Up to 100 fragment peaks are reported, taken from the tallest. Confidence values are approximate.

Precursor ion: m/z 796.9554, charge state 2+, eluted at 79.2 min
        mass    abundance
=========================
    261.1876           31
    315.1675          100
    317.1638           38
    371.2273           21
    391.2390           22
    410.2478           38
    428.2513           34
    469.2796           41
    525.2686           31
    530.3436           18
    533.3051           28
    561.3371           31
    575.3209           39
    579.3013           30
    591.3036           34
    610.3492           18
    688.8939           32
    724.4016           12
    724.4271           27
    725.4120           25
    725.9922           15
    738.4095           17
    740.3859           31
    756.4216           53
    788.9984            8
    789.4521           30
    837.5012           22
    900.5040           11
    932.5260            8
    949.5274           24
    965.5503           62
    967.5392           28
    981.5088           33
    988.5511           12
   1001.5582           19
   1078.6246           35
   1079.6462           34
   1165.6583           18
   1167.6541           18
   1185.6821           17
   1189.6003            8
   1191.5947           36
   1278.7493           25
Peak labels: 391.2390 (y(3) +MLK) | 561.3371 (y(5) +GI) | 724.4016 (y(6) +Y) | 837.5012 (y(7) +L) | 965.5503 (y(8) +Q) | 1078.6246 (y(9) +L) | 1165.6583 (y(10) +S) | 1278.7493 (y(11) +L) | 315.1675 (b(3) +LSN) | 428.2513 (b(4) +L) | 756.4216 (b(7) +SLQ) | 410.2478 (b(4)-H2O) | 610.3492 (b(6)-H2O) | 738.4095 (b(7)-H2O)
Best hit: LSNLSLQLYGIMLK [near certain, 99%]
Mods: none; Precursor error: -2.8 ppm; Explained intensity: 40%; Backbone bonds with an ion: 8 of 13; Neutral mass: 1591.896 Da

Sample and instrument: Sample species: Flavobacterium johnsoniae. Sample details: medium: CYE medium. Proteins were proteolysed with trypsin. Spectra from timsTOF Pro.